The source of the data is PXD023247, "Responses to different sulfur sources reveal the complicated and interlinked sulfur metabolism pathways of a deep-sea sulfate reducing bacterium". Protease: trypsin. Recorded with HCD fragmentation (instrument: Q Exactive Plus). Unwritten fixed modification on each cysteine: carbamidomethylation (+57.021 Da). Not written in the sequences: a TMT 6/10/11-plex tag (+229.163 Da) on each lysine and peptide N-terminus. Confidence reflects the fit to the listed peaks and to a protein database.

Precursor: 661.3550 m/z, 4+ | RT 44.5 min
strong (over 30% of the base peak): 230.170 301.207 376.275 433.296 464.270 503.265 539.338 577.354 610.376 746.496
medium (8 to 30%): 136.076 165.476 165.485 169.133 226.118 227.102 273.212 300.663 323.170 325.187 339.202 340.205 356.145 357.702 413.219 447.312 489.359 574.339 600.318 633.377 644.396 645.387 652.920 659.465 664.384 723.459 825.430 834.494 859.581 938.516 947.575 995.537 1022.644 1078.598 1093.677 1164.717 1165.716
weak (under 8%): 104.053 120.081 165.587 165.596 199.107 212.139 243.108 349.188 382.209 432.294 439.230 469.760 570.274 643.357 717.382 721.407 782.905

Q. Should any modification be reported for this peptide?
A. Modifications to report: none.

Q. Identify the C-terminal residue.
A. Lysine, written K.

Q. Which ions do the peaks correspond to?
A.
m/z 376.275: y1 +K
m/z 539.338: y2 +Y
m/z 610.376: y3 +A
m/z 723.459: y4 +I
m/z 1078.598: y7 +PEE
m/z 503.265: b3 +SAD
m/z 600.318: b4 +P
m/z 825.430: b6 +PQ
m/z 938.516: b7 +I
m/z 995.537: b8 +G
m/z 834.494: y5-18
m/z 323.170: PPQ internal
m/z 325.187: PVQ internal
m/z 339.202: PQI internal
m/z 356.145: PEE internal
m/z 382.209: GPVQ internal
m/z 439.230: PVQN internal
m/z 570.274: PVQNM internal
m/z 104.053: imm. M
m/z 136.076: imm. Y
m/z 230.170: intact tag

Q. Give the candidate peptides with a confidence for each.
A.
* SADPPQIGPVQNMPEEIAYK | high
Looks chimeric with: AYISGLLK [z=2] - b2 464.270, y2 489.359, b3 577.354, y4 659.465, b4 664.384, b5 721.407, y5 746.496, y6 859.581, b7 947.575, y7 1022.644